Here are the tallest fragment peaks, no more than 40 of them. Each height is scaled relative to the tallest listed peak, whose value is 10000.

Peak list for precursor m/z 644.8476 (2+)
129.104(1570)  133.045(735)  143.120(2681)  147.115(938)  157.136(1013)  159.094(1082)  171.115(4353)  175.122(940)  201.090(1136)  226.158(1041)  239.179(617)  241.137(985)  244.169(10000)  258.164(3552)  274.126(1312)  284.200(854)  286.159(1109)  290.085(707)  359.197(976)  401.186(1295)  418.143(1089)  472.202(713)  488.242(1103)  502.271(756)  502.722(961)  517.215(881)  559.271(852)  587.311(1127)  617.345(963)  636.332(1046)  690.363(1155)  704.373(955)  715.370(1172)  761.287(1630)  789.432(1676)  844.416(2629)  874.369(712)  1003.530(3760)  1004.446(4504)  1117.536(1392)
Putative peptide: WVDVVENSGKR
Probability: 99%
PTMs: none
Mass error: +18.2 ppm
Matched intensity: 25%
Backbone bonds with an ion: 5 of 10
Species: Carnobacterium maltaromaticum
Measured neutral mass: 1287.681 Da
Stretches of unproven order: W1-V2, E6-K10
Assigned peaks: immonium W 159.094, y1 175.122, a2 258.164, b2 286.159, b3 401.186, y9 2+ 502.271, p-NH3 2+ 636.332, y6 690.363, y7 789.432, y9 1003.530
Looks chimeric with: VAIC(cam)EQVEDPK, 2+, precursor 644.32. Ions: y1 147.115, b2 171.115, y2 244.169, b3 284.200, y3 359.197, y4 488.242, y5 587.311, y6 715.370, y7 844.416, y8 1004.446, y9 1117.536

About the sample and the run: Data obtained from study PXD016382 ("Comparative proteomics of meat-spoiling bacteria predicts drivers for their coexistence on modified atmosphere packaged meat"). Experimental condition: material: bacterial cells; medium: meat simulation medium; time: exponential growth phase. The peptides come from proteins digested with trypsin. MS/MS on Q Exactive HF-X, fragmentation by HCD.